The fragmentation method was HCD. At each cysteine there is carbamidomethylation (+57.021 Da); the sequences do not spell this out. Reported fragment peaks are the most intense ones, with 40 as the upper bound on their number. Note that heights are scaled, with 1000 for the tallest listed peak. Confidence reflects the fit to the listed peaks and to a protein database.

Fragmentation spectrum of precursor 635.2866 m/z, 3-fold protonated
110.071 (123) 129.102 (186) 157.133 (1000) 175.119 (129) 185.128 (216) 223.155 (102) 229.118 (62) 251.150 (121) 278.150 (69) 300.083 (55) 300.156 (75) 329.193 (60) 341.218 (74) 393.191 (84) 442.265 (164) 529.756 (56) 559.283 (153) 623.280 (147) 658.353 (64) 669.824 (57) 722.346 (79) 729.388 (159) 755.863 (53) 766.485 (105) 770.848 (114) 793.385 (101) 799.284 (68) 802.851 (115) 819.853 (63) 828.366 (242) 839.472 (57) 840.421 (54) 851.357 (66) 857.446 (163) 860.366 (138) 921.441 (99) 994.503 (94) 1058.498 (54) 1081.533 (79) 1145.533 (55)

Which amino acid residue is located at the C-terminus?
Arginine [R].

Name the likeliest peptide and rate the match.
1) ALDSDEQSHQAVTEAM[Oxidation]R [0.99]

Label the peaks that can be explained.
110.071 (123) [imm H] 129.102 (186) [unassigned] 157.133 (1000) [a2] 175.119 (129) [y1] 185.128 (216) [b2] 223.155 (102) [unassigned] 229.118 (62) [int LD] 251.150 (121) [unassigned] 278.150 (69) [unassigned] 300.083 (55) [unassigned] 300.156 (75) [b3] 329.193 (60) [y3-CH4SO] 341.218 (74) [unassigned] 393.191 (84) [y3] 442.265 (164) [unassigned] 529.756 (56) [y9++] 559.283 (153) [y5-CH4SO] 623.280 (147) [y5] 658.353 (64) [y6-CH4SO] 669.824 (57) [unassigned] 722.346 (79) [y6] 729.388 (159) [y7-CH4SO] 755.863 (53) [unassigned] 766.485 (105) [unassigned] 770.848 (114) [y14-CH4SO++] 793.385 (101) [y7] 799.284 (68) [unassigned] 802.851 (115) [y14++] 819.853 (63) [unassigned] 828.366 (242) [y15-CH4SO++] 839.472 (57) [unassigned] 840.421 (54) [unassigned] 851.357 (66) [y15-H2O++] 857.446 (163) [y8-CH4SO] 860.366 (138) [y15++] 921.441 (99) [y8] 994.503 (94) [y9-CH4SO] 1058.498 (54) [y9] 1081.533 (79) [y10-CH4SO] 1145.533 (55) [y10]

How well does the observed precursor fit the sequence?
The theoretical m/z is 635.2865, which gives an error of +0.1 ppm.